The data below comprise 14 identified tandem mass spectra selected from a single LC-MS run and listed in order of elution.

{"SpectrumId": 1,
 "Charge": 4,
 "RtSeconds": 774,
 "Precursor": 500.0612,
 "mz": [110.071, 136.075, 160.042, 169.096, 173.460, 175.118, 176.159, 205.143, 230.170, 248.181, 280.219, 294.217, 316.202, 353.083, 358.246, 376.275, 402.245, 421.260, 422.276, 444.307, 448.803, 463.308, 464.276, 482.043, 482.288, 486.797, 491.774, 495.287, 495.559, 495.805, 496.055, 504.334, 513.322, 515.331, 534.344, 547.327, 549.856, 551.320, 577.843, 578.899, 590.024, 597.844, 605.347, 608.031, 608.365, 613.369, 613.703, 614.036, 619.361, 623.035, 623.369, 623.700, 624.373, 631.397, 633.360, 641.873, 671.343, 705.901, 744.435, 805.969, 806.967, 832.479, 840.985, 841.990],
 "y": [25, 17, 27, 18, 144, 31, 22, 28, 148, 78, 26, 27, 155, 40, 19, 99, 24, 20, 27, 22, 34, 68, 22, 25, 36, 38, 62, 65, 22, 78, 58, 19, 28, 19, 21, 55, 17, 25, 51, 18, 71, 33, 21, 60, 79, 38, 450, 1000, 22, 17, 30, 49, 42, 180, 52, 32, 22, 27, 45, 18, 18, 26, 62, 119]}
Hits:
- [TMT6plex]-K[TMT6plex]QQEEYK[TMT6plex]K[TMT6plex] (prob. 0.90)
Error: +1.4 ppm; Protein: Ubiquitin-like modifier-activating enzyme 5 (UBA5, Q9GZZ9); Protein positions: 310-317; Order not shown by the fragments: Y6-K7
Peak labels:
tag ion: 230.170
y1: 376.275
p-NH3^4+: 495.805
p-NH3^4+ M+1: 496.055
y6-NH3^2+: 633.360
y5^2+: 577.843
b4^2+: 486.797
y3^2+: 448.803
y6^2+: 641.873
y4^2+: 513.322
b3^2+: 422.276
y7^2+: 705.901
b1^2+: 294.217
b5^2+: 551.320
p-H2O^4+: 495.559
b2^2+: 358.246
imm Y: 136.075

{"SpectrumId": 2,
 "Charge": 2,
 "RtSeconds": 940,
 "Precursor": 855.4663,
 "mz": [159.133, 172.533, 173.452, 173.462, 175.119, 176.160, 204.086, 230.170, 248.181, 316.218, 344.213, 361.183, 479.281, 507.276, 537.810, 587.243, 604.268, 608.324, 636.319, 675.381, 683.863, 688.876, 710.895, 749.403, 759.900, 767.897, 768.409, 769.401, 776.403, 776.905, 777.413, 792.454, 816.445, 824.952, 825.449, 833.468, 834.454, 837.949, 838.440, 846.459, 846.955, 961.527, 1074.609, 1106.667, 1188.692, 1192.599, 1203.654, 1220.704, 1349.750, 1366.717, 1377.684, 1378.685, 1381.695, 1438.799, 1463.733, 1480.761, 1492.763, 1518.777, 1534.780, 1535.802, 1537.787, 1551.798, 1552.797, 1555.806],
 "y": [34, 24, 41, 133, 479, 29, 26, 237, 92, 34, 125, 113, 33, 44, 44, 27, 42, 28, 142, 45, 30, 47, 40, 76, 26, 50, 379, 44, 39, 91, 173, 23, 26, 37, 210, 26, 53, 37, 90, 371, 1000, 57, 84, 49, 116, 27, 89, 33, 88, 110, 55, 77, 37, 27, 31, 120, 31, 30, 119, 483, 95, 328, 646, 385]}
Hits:
- [TMT6plex]-NYEIK[TMT6plex]NEADR (prob. 0.99)
Error: +1.8 ppm; Protein: Actin-related protein 2/3 complex subunit 3 (ARPC3, O15145); Protein positions: 57-66; Order not shown by the fragments: none
Peak labels:
p-NH3^2+: 846.955
b9: 1535.802
y1: 175.119
b9^2+: 768.409
p-H2O^2+: 846.459
tag ion: 230.170
b3: 636.319
b1: 344.213
y3: 361.183
y9: 1366.717
y8: 1203.654
b7: 1349.750
y7: 1074.609
b4: 749.403
y6: 961.527
b5: 1106.667
b7^2+: 675.381
b2: 507.276
y7^2+: 537.810
y5: 604.268
b8^2+: 710.895
a1: 316.218
b6: 1220.704
a2: 479.281
b9-NH3: 1518.777
y9^2+: 683.863
a3: 608.324
y5-NH3: 587.243
b9-NH3^2+: 759.900

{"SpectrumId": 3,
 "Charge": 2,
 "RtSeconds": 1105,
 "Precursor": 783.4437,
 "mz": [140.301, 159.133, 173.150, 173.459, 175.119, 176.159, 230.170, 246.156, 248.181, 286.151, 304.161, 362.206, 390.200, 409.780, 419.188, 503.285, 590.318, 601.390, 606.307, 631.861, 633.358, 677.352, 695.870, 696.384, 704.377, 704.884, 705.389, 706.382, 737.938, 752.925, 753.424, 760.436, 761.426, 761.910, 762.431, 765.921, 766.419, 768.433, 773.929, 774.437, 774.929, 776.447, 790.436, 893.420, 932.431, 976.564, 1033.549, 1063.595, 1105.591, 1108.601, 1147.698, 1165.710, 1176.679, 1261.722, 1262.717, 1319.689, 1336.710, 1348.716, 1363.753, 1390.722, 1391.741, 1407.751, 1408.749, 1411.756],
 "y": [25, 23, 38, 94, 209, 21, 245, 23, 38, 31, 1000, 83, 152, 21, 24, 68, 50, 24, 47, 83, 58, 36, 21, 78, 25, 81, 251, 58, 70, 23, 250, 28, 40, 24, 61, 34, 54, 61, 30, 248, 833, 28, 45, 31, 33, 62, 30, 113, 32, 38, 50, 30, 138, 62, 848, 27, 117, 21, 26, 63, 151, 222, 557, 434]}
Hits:
- [TMT6plex]-C[Carbamidomethyl]LSSLK[TMT6plex]DER (prob. 0.99)
Error: +5.1 ppm; Protein: 6-phosphogluconate dehydrogenase, decarboxylating (PGD, P52209); Protein positions: 289-297; Order not shown by the fragments: none
Peak labels:
y2: 304.161
b7: 1262.717
p-NH3^2+: 774.929
p-H2O^2+: 774.437
tag ion: 230.170
y1: 175.119
b1: 390.200
y8: 1176.679
y7: 1063.595
a1: 362.206
b7^2+: 631.861
b8^2+: 696.384
b2: 503.285
y6: 976.564
b3: 590.318
b6: 1147.698
b5: 790.436
b4: 677.352
y2-H2O: 286.151
y4: 776.447
y3: 419.188

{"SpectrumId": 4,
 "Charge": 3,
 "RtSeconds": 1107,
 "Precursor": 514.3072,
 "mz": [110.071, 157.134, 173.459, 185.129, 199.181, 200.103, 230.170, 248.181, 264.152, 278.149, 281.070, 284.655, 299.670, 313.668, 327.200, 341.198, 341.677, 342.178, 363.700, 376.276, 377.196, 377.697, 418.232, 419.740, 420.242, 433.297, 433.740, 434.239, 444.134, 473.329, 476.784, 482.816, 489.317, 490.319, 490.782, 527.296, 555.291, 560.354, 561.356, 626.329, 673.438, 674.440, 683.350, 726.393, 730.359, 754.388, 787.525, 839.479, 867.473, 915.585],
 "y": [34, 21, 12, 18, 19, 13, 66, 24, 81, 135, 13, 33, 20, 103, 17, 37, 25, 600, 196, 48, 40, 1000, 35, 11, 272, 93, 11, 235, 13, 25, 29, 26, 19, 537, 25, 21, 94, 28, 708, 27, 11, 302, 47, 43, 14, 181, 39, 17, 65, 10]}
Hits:
- [TMT6plex]-MGHAGAIIAGGK[TMT6plex] (prob. 0.99)
Error: +2.4 ppm; Protein: Succinate--CoA ligase [ADP/GDP-forming] subunit alpha, mitochondrial (SUCLG1, P53597); Protein positions: 297-308; Order not shown by the fragments: M1-G2
Peak labels:
b6^2+: 377.697
y4: 561.356
b5^2+: 342.178
y3: 490.319
y5: 674.440
b7^2+: 434.239
b6: 754.388
b3^2+: 278.149
b4^2+: 313.668
b3: 555.291
y2: 433.297
tag ion: 230.170
b7: 867.473
y1: 376.276
b5: 683.350
a6: 726.393
y6: 787.525
b2: 418.232
imm H: 110.071
b4: 626.329
b8^2+: 490.782
a3: 527.296
internal-AI-CO: 157.134
internal-AI: 185.129
a7: 839.479
internal-AGA: 200.103
y8: 915.585

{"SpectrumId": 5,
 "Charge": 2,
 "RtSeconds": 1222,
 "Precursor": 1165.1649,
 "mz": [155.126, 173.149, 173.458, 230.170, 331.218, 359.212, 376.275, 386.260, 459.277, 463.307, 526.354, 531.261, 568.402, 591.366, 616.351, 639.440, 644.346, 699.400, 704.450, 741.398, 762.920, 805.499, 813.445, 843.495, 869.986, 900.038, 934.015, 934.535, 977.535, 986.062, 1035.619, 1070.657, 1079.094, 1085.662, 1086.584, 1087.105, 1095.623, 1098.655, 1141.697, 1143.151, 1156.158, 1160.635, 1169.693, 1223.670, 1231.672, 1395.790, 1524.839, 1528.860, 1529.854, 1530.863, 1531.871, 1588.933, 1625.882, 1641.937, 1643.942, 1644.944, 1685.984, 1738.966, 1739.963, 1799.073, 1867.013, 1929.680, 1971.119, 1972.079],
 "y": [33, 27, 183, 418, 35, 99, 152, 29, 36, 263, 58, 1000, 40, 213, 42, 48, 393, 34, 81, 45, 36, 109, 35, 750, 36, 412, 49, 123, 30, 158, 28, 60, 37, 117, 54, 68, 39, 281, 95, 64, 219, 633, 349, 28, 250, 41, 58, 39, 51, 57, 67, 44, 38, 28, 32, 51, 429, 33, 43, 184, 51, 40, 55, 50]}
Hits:
- [TMT6plex]-EGDIPK[TMT6plex]APEETIQSK[TMT6plex] (prob. 0.99)
Error: +0.3 ppm; Protein: Thioredoxin domain-containing protein 2 (TXNDC2, Q86VQ3); Order not shown by the fragments: G2-D3, P8-E9
Peak labels:
b3: 531.261
y11^2+: 843.495
y8: 1160.635
y11: 1685.984
tag ion: 230.170
y12^2+: 900.038
b4: 644.346
b7: 1169.693
b6: 1098.655
y2: 463.307
y9: 1231.672
p-H2O^2+: 1156.158
y3: 591.366
y12: 1799.073
y14^2+: 986.062
y1: 376.275
y6: 934.535
y5: 805.499
b1: 359.212
a7: 1141.697
y4: 704.450
a6: 1070.657
b10: 1524.839
internal-PK[TMT6plex]A: 526.354
y14: 1971.119
b13: 1867.013
b13^2+: 934.015
internal-IPK[TMT6plex]A: 639.440
b5: 741.398
y10: 1588.933
b12 M+1: 1739.963
a4: 616.351
b9: 1395.790
internal-IPK[TMT6plex]: 568.402
b11: 1625.882
b12^2+: 869.986
b10^2+: 762.920
b11^2+: 813.445
a1: 331.218
b12: 1738.966
b14^2+: 977.535

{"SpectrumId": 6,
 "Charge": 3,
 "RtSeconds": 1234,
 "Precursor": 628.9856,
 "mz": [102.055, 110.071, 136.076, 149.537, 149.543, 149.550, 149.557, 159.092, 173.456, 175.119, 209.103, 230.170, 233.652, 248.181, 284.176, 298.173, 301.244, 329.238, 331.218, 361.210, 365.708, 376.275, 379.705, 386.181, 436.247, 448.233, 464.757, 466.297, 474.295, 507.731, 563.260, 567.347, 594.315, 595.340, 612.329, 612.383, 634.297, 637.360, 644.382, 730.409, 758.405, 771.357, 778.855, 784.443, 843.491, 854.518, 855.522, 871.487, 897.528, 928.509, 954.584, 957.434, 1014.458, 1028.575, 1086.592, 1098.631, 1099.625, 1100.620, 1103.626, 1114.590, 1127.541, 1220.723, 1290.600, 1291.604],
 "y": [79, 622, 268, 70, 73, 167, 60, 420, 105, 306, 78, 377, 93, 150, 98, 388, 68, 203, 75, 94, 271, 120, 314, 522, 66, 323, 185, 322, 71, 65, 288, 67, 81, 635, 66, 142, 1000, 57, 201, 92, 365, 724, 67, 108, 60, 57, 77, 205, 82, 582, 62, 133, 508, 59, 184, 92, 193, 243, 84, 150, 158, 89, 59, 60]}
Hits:
- [TMT6plex]-VHEYLGWHADC[Carbamidomethyl]IR (prob. 0.99)
Error: +2.4 ppm; Order not shown by the fragments: C11-I12
Peak labels:
y5: 634.297
y6: 771.357
b3: 595.340
imm H: 110.071
b6: 928.509
y6^2+: 386.181
y8: 1014.458
imm W: 159.092
b3^2+: 298.173
tag ion: 230.170
b4: 758.405
y3: 448.233
b2: 466.297
b4^2+: 379.705
y1: 175.119
y4: 563.260
imm Y: 136.076
b5: 871.487
b1: 329.238
b6^2+: 464.757
a7: 1086.592
y9: 1127.541
b7: 1114.590
y7: 957.434
b2^2+: 233.652
a4: 730.409
imm E: 102.055
internal-HA: 209.103
a1: 301.244
a3: 567.347
y12^2+: 778.855
b5^2+: 436.247
y8^2+: 507.731
a5: 843.491
y10 M+1: 1291.604
y10: 1290.600

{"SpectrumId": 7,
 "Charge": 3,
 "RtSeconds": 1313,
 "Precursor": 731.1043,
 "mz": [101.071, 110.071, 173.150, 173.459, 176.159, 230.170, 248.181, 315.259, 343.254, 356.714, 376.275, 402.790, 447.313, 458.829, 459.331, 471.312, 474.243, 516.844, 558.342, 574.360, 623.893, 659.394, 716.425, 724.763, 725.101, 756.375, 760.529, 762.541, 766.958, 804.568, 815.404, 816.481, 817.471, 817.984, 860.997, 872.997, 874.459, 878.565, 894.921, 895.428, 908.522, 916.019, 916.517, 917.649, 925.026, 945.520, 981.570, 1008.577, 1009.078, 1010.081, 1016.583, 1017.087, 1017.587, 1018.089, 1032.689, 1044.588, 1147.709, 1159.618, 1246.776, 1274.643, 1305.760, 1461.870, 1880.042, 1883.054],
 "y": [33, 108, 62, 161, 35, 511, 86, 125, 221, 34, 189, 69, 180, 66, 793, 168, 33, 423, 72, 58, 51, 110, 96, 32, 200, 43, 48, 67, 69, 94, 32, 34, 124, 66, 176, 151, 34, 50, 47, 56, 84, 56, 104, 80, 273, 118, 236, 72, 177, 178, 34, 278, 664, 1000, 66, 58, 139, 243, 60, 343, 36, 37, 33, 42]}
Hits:
- [TMT6plex]-LQSTASQVDDLK[TMT6plex]AK[TMT6plex] (prob. 0.99)
Error: +3.8 ppm; Protein: Dynein axonemal heavy chain 17 (DNAH17, Q9UFH2); Protein positions: 3052-3065; Order not shown by the fragments: S6-Q7
Peak labels:
y4^2+: 459.331
tag ion: 230.170
y5^2+: 516.844
b10: 1274.643
y13^2+: 925.026
b9: 1159.618
b1: 343.254
p-H2O^3+: 725.101
y1: 376.275
y2: 447.313
y12^2+: 860.997
b2: 471.312
b12^2+: 872.997
y6: 1147.709
a1: 315.259
b7: 945.520
b4: 659.394
y13-NH3^2+: 916.517
y3: 804.568
b13^2+: 908.522
y4: 917.649
b3: 558.342
y10^2+: 766.958
y3^2+: 402.790
y5: 1032.689
y7: 1246.776
b8: 1044.588
y6^2+: 574.360
y13-H2O^2+: 916.019
y7^2+: 623.893
y9: 1461.870
imm Q: 101.071

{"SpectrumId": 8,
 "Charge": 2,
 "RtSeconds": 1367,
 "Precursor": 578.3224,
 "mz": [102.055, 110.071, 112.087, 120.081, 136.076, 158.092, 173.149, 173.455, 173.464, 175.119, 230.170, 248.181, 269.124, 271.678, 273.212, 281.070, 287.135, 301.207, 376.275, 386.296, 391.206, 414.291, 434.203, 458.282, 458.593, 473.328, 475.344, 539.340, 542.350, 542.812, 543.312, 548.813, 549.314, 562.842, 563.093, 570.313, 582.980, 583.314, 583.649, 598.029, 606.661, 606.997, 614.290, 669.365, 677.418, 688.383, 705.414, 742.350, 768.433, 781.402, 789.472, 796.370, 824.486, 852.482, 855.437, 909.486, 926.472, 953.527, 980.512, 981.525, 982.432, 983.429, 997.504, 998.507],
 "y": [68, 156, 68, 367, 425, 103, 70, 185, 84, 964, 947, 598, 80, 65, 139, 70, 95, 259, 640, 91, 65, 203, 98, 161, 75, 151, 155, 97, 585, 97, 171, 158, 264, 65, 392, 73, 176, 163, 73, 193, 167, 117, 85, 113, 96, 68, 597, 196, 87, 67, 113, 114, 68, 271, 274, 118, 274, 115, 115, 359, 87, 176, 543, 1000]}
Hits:
- [TMT6plex]-AIQYFER (prob. 0.99)
Error: +1.3 ppm; Protein: Intraflagellar transport protein 88 homolog (IFT88, Q13099); Protein positions: 639-645; Order not shown by the fragments: none
Peak labels:
y1: 175.119
tag ion: 230.170
b4: 705.414
b3: 542.350
imm Y: 136.076
imm F: 120.081
b6: 981.525
y6: 855.437
b5: 852.482
b1: 301.207
b2: 414.291
y5: 742.350
a1: 273.212
a6: 953.527
y1-NH3: 158.092
y3-NH3: 434.203
a4: 677.418
y2-NH3: 287.135
a2: 386.296
y4: 614.290
imm R-NH3: 112.087
a5: 824.486
imm E: 102.055
b4-NH3: 688.383

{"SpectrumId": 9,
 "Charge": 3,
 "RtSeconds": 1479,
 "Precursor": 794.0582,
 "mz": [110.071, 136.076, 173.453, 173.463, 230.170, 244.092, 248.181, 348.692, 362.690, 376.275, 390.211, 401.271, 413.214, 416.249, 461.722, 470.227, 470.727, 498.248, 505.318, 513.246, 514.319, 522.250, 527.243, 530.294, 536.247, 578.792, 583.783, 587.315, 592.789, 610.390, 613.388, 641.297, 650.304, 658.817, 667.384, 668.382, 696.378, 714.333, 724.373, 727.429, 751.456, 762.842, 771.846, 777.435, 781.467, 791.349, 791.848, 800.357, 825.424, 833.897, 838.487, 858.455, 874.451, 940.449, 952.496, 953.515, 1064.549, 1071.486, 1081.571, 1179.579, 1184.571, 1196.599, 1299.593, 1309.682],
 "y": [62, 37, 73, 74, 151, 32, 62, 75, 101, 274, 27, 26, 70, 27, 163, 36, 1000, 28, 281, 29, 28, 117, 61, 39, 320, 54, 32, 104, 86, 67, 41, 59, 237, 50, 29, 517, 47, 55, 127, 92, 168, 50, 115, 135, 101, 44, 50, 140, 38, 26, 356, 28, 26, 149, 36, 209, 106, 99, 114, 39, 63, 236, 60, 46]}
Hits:
- [TMT6plex]-WNGHTDMIDQDGLYEK[TMT6plex] (prob. 0.99)
Error: -1.8 ppm; Protein: Prenylcysteine oxidase 1 (PCYOX1, Q9UHG3); Protein positions: 485-500; Order not shown by the fragments: none
Peak labels:
b6^2+: 470.727
y3: 668.382
y5: 838.487
b7^2+: 536.247
y2: 505.318
y1: 376.275
b9^2+: 650.304
y8: 1196.599
y6: 953.515
b6-H2O^2+: 461.722
tag ion: 230.170
b6: 940.449
b12^2+: 800.357
b4: 724.373
b11^2+: 771.846
y7: 1081.571
y7-NH3: 1064.549
b3: 587.315
b4^2+: 362.690
y4: 781.467
b7: 1071.486
b8^2+: 592.789
b5^2+: 413.214
b8: 1184.571
imm H: 110.071
b7-H2O^2+: 527.243
b9: 1299.593
b9-H2O^2+: 641.297
b10^2+: 714.333
b11-H2O^2+: 762.842
b12-NH3^2+: 791.848
a4: 696.378
y9: 1309.682
b12-H2O^2+: 791.349
b2: 530.294
y8-NH3: 1179.579
b5: 825.424
imm Y: 136.076
b8-H2O^2+: 583.783
internal-DQ: 244.092
b1: 416.249

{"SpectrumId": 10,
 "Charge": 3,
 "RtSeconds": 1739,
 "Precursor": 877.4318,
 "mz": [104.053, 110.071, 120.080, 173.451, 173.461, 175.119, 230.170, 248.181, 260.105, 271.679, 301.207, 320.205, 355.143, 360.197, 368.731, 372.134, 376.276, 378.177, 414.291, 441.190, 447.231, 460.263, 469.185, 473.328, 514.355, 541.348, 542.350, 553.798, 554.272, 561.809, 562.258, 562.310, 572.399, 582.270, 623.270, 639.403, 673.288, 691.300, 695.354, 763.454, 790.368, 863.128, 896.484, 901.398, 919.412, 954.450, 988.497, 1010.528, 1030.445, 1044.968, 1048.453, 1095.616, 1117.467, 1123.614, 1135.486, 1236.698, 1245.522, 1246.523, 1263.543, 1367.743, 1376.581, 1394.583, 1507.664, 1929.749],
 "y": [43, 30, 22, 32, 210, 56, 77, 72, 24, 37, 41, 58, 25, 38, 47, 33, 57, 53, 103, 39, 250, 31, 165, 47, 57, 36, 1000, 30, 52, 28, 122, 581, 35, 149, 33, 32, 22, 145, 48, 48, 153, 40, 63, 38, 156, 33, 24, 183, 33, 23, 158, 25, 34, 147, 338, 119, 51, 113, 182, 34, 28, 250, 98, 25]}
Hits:
- [TMT6plex]-ALQPPC[Carbamidomethyl]NLLMQSEEVEDSGGAR (prob. 0.99)
Error: +2.2 ppm; Protein: Long-chain-fatty-acid--CoA ligase 6 (ACSL6, Q9UKU0); Protein positions: 50-71; Order not shown by the fragments: P5-C6, G19-A21
Peak labels:
b3: 542.350
y11: 1135.486
y5: 447.231
y13: 1394.583
b7: 1010.528
y12: 1263.543
internal-PPC[Carbamidomethyl]N: 469.185
y10: 1048.453
y9: 919.412
y8: 790.368
internal-PPC[Carbamidomethyl]NL: 582.270
b8: 1123.614
y7: 691.300
y6: 562.258
b9: 1236.698
y12-NH3: 1246.523
b2: 414.291
y14: 1507.664
tag ion: 230.170
b6: 896.484
a3: 514.355
y1: 175.119
y12-H2O: 1245.522
internal-PPC[Carbamidomethyl]NLL: 695.354
imm M: 104.053
b1: 301.207
y9-H2O: 901.398
y4: 360.197
y11-H2O: 1117.467
b10: 1367.743
internal-PC[Carbamidomethyl]N: 372.134
y10-H2O: 1030.445
y12-H2O^2+: 623.270
b4: 639.403
y13-H2O: 1376.581
a8: 1095.616
internal-PPC[Carbamidomethyl]: 355.143
internal-MQ: 260.105
y19^2+: 1044.968
y7-H2O: 673.288

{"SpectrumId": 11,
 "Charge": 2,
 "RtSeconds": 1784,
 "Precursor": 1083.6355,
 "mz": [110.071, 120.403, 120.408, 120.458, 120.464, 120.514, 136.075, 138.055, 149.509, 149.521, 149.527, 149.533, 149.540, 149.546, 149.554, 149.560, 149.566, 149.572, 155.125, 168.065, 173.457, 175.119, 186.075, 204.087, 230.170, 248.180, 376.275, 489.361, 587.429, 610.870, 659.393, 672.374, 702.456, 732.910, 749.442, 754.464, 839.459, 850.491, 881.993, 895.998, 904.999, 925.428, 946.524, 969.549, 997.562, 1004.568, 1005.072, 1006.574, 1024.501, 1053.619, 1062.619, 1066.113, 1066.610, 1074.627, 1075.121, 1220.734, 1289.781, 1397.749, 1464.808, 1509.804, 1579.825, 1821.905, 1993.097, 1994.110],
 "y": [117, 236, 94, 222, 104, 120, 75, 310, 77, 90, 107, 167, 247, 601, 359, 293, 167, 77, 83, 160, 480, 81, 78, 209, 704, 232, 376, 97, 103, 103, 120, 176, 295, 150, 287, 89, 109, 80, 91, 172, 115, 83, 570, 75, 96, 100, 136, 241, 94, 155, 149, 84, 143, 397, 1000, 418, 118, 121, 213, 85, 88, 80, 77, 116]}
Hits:
- [TMT6plex]-K[TMT6plex]DEDLFREWLK[TMT6plex] (prob. 0.98)
Error: +5.1 ppm; Protein: Barrier-to-autointegration factor (BANF1, O75531); Protein positions: 54-64; Order not shown by the fragments: E3-D4, L5-W9
Peak labels:
p-NH3^2+: 1075.121
tag ion: 230.170
b4: 946.524
y7: 1220.734
p-H2O^2+: 1074.627
y1: 376.275
b2: 702.456
y9: 1464.808
b10^2+: 895.998
y9^2+: 732.910
b9^2+: 839.459
b1: 587.429
y7^2+: 610.870
y2: 489.361
y10: 1579.825

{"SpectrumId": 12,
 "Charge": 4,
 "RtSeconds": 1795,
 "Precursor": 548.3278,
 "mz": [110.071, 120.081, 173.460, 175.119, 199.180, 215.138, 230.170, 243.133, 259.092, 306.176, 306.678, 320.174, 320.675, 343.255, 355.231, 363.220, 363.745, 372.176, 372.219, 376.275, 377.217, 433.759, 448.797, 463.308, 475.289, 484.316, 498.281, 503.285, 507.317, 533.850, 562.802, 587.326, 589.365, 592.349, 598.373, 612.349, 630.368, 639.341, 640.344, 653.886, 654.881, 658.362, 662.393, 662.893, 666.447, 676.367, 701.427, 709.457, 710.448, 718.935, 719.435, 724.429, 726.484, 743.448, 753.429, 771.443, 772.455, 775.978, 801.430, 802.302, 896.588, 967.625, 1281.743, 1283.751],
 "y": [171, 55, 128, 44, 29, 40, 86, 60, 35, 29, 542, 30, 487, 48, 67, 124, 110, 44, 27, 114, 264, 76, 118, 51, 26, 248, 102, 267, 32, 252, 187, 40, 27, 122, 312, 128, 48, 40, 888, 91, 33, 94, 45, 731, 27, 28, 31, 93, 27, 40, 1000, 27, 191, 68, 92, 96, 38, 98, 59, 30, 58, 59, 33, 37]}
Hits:
- [TMT6plex]-LC[Carbamidomethyl]HILEEVAGLPPK[TMT6plex]R (prob. 0.99)
Error: +2.8 ppm; Protein: Lamin tail domain-containing protein 2 (LMNTD2, Q8IXW0); Protein positions: 90-104; Order not shown by the fragments: P12-K14
Peak labels:
y11^2+: 719.435
b3: 640.344
y10^2+: 662.893
b3^2+: 320.675
y9^2+: 598.373
b2: 503.285
b4^2+: 377.217
y8^2+: 533.850
y7^2+: 484.316
y4: 726.484
b7^2+: 562.802
imm H: 110.071
a3: 612.349
y6^2+: 448.797
y4^2+: 363.745
b6^2+: 498.281
y12^2+: 775.978
y4-NH3: 709.457
b4: 753.429
y10-H2O^2+: 653.886
tag ion: 230.170
b5^2+: 433.759
y4-NH3^2+: 355.231
internal-LE: 243.133
y7: 967.625
y6: 896.588
b1: 343.255
internal-LEE: 372.176
y1: 175.119
internal-LE-CO: 215.138
internal-EE: 259.092
b10^2+: 676.367
y9-H2O^2+: 589.365
a2: 475.289

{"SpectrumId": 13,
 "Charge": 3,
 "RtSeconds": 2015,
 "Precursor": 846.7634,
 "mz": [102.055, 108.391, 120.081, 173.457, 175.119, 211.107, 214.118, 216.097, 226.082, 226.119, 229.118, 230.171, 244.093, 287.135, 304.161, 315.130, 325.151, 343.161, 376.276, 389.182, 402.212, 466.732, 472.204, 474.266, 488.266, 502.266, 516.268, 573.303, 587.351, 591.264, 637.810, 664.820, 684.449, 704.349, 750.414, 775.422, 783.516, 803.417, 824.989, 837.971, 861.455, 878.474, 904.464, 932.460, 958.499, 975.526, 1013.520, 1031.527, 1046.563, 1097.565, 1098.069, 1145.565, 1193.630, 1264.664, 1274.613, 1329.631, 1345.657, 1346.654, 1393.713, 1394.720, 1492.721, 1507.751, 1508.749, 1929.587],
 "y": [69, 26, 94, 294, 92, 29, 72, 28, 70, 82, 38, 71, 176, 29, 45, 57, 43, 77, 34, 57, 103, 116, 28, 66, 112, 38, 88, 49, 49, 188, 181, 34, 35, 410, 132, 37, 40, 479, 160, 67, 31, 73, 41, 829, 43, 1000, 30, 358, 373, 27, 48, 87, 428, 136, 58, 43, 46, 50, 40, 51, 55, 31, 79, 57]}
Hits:
- [TMT6plex]-DMDLVEVNEAFAPQYLAVER (prob. 0.99)
Error: +0.4 ppm; Protein: 3-ketoacyl-CoA thiolase, mitochondrial (ACAA2, P42765); Protein positions: 313-332; Order not shown by the fragments: D1-D3, A17-V18
Peak labels:
y8: 975.526
b6: 932.460
b5: 803.417
y10: 1193.630
b4: 704.349
y9: 1046.563
b7: 1031.527
b3: 591.264
internal-NE: 244.093
y11: 1264.664
y6: 750.414
y8^2+: 488.266
imm F: 120.081
y1: 175.119
b8: 1145.565
internal-PQ: 226.119
internal-EVN: 343.161
y7: 878.474
internal-VN: 214.118
tag ion: 230.171
internal-NE-H2O: 226.082
imm E: 102.055
y4: 474.266
b9: 1274.613
internal-NEA: 315.130
internal-PQY: 389.182
b11: 1492.721
y12 M+1: 1394.720
b10 M+1: 1346.654
y5: 587.351
internal-PQYLA: 573.303
b10: 1345.657
y2: 304.161
y8-NH3: 958.499
internal-EVN-H2O: 325.151
a6: 904.464
y12: 1393.713
internal-PQYL: 502.266
internal-DL: 229.118
a5: 775.422
y13: 1507.751
b7-H2O: 1013.520
y2-NH3: 287.135
internal-EVNE: 472.204
internal-NE-CO: 216.097

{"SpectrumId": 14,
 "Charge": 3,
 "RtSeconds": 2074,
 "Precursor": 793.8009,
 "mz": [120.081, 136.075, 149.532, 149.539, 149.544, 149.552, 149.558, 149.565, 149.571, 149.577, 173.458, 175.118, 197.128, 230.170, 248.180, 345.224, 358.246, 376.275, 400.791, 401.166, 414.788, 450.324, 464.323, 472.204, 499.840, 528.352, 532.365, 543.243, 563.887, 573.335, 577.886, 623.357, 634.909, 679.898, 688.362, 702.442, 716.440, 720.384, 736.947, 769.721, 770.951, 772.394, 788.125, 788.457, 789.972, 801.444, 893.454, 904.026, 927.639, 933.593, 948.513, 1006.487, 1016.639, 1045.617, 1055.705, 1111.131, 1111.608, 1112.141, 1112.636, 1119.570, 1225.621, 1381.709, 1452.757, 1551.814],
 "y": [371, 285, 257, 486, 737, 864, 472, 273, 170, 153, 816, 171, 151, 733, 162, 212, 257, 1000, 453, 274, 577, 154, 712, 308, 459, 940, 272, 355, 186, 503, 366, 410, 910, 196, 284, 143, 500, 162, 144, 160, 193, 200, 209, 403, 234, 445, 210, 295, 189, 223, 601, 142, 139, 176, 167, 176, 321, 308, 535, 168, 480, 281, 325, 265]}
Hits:
- [TMT6plex]-K[TMT6plex]QIVAGVNYFLDVELGR (prob. 0.99)
Error: +3.4 ppm; Protein: Cystatin-C (CST3, P01034); Protein positions: 80-96; Order not shown by the fragments: K1-Q2, V13-E14, L15-G16
Peak labels:
b6^2+: 528.352
b8^2+: 634.909
tag ion: 230.170
b4^2+: 464.323
y8: 948.513
b3^2+: 414.788
y5: 573.335
b9^2+: 716.440
y10: 1225.621
b5^2+: 499.840
y7: 801.444
p-NH3^3+ M+1: 788.457
imm F: 120.081
b7^2+: 577.886
y13: 1452.757
b12^2+: 904.026
imm Y: 136.075
y6: 688.362
y12: 1381.709
y14: 1551.814
b2^2+: 358.246
b10^2+: 789.972
y3: 345.224
p-NH3^3+: 788.125
b4: 927.639
y1: 175.118
b6: 1055.705

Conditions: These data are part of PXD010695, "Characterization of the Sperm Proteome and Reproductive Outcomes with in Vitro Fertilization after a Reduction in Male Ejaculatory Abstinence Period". Organism: Homo sapiens. The sample: material: sperm from semen; clinical group: normal. Peptides were produced with trypsin as the protease. Acquisition: HCD on Orbitrap Fusion.